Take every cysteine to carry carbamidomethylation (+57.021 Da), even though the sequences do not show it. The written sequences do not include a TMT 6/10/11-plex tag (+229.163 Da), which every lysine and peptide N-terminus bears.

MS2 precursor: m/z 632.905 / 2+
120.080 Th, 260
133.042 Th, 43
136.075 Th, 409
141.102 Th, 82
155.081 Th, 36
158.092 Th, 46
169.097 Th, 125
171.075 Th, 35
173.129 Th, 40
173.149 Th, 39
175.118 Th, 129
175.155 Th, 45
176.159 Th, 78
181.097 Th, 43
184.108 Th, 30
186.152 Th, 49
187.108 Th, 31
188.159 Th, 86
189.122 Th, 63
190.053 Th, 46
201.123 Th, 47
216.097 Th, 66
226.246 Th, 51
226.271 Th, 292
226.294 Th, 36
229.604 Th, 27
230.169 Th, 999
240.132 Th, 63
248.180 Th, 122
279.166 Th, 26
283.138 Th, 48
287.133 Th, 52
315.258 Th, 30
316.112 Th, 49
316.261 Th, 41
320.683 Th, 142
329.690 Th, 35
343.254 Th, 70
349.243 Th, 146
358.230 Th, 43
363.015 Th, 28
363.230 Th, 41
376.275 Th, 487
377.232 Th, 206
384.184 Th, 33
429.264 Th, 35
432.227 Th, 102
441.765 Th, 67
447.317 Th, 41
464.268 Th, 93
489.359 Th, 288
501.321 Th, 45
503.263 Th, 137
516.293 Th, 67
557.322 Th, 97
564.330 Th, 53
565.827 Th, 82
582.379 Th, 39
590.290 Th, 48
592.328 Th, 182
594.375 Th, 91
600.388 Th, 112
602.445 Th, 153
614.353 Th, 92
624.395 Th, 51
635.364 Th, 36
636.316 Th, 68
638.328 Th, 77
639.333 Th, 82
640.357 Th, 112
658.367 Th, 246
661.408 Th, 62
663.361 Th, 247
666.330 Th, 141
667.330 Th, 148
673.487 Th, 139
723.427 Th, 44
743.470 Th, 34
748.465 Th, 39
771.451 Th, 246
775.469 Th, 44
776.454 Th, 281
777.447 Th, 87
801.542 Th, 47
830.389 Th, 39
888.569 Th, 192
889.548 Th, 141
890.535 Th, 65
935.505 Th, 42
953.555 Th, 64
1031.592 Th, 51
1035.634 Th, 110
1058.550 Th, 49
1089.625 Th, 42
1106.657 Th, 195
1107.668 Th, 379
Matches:
#1 FSQALLK - confident, 98%
Formula: C54[13C]8H103N11[15N]2O14
Calculated mass: 1263.7957 Da
Matched intensity: 39%
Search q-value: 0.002
Species: Homo sapiens
Neutral mass: 1263.795 Da
Stretches of unproven order: none
Matched peaks: 376.275 y1+, 489.359 y2+, 602.445 y3+, 673.487 y4+, 801.542 y5+, 888.569 y6+, 377.232 b1+, 464.268 b2+, 592.328 b3+, 663.361 b4+, 776.454 b5+, 889.548 b6+, 349.243 a1+, 564.330 a3+, 624.395 parent-NH3++, 287.133 internal SQA, 120.080 imm(F), 230.169 whole tag

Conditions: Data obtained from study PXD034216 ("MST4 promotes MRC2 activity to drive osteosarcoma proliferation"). The sample analysed here came from Homo sapiens. Experimental condition: strain: SaOS-2; material: osteosarcoma cells; tmt mix: MST4 overexpression and empty vector control, three replicates each. The enzyme used for digestion was trypsin. Tandem mass spectra were obtained on Orbitrap Fusion by means of HCD fragmentation.